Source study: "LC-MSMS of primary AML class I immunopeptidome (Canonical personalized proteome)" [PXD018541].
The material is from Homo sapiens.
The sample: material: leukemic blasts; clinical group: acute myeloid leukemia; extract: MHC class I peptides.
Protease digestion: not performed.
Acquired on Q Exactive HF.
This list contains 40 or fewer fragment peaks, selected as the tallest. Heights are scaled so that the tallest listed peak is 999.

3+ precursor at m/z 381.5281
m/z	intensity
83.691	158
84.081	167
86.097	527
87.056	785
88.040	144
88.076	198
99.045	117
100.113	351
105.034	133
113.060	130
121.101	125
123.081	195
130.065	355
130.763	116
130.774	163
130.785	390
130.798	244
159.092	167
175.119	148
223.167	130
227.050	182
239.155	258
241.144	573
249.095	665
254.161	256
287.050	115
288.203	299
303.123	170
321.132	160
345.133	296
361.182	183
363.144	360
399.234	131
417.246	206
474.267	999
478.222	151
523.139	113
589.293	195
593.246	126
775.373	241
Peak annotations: [(474.267, "y4"), (87.056, "a1"), (86.097, "L/I immonium"), (288.203, "y2"), (775.373, "y6"), (417.246, "y3"), (589.293, "y5"), (159.092, "W immonium"), (88.040, "D immonium"), (399.234, "y3-H2O")]
Sequence: NPRWDGERL
Confidence: confident
Modifications: none; Elemental formula: C49H75N17O15; Calculated monoisotopic mass: 1141.5629 Da; Precursor mass error: -0.3 ppm; Matched intensity: 35%; Organism: Homo sapiens; Neutral mass: 1141.562 Da; Order taken from the database: N1-R3, R8-L9